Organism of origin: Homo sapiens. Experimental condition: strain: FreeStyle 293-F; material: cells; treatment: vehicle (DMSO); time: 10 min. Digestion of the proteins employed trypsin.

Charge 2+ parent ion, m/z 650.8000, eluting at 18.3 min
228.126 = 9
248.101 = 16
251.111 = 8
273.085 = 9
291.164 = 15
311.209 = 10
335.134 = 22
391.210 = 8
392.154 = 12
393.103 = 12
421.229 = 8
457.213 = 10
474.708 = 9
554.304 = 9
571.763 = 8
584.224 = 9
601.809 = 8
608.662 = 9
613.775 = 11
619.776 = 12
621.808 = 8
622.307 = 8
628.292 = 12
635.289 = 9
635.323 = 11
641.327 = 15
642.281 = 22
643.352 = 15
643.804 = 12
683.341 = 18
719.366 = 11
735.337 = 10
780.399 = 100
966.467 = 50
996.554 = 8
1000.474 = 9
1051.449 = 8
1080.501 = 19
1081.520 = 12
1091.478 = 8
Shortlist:
1) [Carbamidomethyl]-YNGEPEHIER: fair
Measured neutral mass: 1299.585 Da
Annotated peaks:
m/z 780.399: y6
m/z 966.467: y8
m/z 335.134: b2
m/z 642.281: precursor-NH3++
m/z 1080.501: y9
m/z 683.341: y5
m/z 392.154: b3
m/z 554.304: y4